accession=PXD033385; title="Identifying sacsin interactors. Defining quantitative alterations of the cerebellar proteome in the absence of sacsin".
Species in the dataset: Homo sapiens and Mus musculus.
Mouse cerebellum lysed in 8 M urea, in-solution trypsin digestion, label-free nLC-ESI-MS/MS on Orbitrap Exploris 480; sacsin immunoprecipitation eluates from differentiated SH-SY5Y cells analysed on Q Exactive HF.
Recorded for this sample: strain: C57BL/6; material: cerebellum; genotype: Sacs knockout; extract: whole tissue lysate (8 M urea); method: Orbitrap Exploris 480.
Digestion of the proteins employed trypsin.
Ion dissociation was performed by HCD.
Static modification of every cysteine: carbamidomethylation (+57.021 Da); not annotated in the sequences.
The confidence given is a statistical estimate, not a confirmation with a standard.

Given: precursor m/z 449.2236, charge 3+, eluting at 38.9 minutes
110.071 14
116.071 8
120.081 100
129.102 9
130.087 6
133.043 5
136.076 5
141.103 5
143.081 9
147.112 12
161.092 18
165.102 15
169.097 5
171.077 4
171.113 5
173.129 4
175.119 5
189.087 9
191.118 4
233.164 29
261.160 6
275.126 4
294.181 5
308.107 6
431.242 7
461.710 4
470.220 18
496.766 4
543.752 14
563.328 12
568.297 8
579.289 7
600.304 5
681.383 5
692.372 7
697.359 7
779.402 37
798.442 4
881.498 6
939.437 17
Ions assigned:
ion	m/z
y1	147.112
y2	294.181
y3	431.242
y4	568.297
y5	681.383
y7	881.498
y9²⁺	579.289
b2	189.087
y1-H2O	129.102
y1-NH3	130.087
y8-H2O²⁺	496.766
b2-H2O	171.077
a2	161.092
internal-HH	275.126
immonium H	110.071
immonium F	120.081
First choice: TSM(ox)ESLIHHFK [very high]
Bonds covered: 7 of 10 | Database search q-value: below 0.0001